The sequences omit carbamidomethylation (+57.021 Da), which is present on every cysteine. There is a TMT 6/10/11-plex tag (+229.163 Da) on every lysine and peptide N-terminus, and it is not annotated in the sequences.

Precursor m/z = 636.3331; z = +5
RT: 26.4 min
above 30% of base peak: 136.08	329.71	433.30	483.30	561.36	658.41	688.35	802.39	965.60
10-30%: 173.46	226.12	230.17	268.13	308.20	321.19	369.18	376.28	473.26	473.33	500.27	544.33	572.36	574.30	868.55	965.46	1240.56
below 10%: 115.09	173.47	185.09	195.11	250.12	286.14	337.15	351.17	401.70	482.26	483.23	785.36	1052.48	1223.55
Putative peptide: DGATNNYSTSPTSSTPSTTLPPLPQGK (99%)
Modified residues: only the fixed ones; Source protein: Putative polyadenylation factor (CTHT_0057470, G0SCJ6); Species: Chaetomium thermophilum; Observed mass: 3176.629 Da; Stretches of unproven order: D1-A3, Y7-S8, T9-S10, P11-L20, P22-L23
Ions assigned: {"y4": 658.41, "b6": 802.39, "y4(2+)": 329.71, "y7(2+)": 483.30, "y2": 433.30, "imm(Y)": 136.08, "y7": 965.60, "b5": 688.35, "y3": 561.36, "b3": 473.26, "int. LPP": 308.20, "b4": 574.30, "y6": 868.55, "int. TSP-18": 268.13, "y3-17": 544.33, "int. PQ": 226.12, "y1": 376.28, "whole tag": 230.17, "y4-17(2+)": 321.19, "b10": 1240.56, "int. PSTTL": 500.27, "int. PP": 195.11, "int. SP": 185.09, "b6-17": 785.36, "b8": 1052.48, "b10-17": 1223.55, "int. TSP": 286.14}

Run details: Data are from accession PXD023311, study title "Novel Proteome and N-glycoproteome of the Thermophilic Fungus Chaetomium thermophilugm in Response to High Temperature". Species sampled: Thermochaetoides thermophila. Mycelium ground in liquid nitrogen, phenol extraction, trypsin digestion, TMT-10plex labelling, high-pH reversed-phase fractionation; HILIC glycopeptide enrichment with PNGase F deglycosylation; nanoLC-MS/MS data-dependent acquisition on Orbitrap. Sample details: strain: CGMCC 3.17990; material: mycelium; medium: CCM medium; time: 3 days growth; temperature: 30, 50 and 55 °C mixed in one TMT set; fraction: 1. Peptides were generated by digestion with trypsin. Acquisition details: instrument Q Exactive Plus, fragmentation HCD.